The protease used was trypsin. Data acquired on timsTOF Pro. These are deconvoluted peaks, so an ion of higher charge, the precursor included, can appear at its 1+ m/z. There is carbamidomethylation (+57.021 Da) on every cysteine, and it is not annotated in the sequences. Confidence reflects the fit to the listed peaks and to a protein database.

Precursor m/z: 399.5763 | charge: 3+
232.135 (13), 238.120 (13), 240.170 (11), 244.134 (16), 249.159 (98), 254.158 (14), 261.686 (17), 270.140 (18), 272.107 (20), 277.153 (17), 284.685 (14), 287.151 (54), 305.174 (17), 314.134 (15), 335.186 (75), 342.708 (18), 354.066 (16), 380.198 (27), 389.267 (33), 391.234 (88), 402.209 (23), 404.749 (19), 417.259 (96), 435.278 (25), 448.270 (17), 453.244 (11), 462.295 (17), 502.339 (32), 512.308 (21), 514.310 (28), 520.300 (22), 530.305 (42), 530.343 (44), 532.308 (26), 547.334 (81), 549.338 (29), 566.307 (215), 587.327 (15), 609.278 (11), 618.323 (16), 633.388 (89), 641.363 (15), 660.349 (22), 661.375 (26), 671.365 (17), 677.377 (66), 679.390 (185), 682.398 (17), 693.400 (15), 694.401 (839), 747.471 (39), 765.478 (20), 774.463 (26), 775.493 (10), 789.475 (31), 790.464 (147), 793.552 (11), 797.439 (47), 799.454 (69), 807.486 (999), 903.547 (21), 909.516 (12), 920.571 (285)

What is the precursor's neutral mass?
In daltons, 1195.707, from (m/z − 1.00728) × 3.

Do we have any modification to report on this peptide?
Modifications to report: none.

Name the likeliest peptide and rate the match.
LYLLFRPFK [99%]

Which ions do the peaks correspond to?
249.159 (a2), 277.153 (b2), 391.234 (y3), 417.259 (int LFR), 514.310 (int LFRP), 530.305 (y4-NH3), 530.343 (int LLFR), 547.334 (y4), 677.377 (y5-NH3), 694.401 (y5), 790.464 (y6-NH3), 807.486 (y6), 903.547 (b7), 920.571 (y7)

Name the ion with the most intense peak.
The peak at m/z 807.486 comes from y6, that is, the last 6 residues (LFRPFK), charge 1+.

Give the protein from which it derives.
RNA-binding protein with multiple splicing (Rbpms, Q9WVB0), residues 40 to 48 (other genes whose proteins hold it: 1).

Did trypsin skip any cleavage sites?
No missed sites.

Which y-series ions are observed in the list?
y3, y4, y5, y6 and y7.